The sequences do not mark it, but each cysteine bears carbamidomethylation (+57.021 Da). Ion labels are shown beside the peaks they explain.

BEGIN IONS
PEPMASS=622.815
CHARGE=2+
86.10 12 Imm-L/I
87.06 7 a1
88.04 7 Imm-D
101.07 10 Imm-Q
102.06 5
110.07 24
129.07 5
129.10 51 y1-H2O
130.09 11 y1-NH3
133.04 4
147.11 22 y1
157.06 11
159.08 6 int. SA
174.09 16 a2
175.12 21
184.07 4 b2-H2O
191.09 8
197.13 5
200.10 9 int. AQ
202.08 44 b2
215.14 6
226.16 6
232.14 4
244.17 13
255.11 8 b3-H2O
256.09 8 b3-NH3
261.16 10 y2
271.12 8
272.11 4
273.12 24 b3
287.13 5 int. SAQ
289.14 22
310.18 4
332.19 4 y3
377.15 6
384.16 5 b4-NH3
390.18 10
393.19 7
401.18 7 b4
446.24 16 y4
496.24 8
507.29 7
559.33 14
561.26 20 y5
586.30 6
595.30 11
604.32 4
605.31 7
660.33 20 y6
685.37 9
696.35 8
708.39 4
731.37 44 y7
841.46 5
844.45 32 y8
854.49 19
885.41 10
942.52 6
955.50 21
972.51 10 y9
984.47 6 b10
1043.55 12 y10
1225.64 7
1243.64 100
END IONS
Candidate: NSAQLAVDNANK (confidence 99%)
Elemental formula: C50H85N17O20 | Theoretical neutral mass: 1243.6157 Da | Share of listed intensity explained: 51% | Cleavages seen: 10 of 11 | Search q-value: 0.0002 | Protein's organism: Streptomyces rimosus

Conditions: Organism: Streptomyces rimosus subsp. rimosus. The sample: material: cells. Digestion: trypsin. Analysis was carried out on Q Exactive HF. Multiply charged fragments may be listed at their singly charged m/z, since the data were charge-deconvoluted.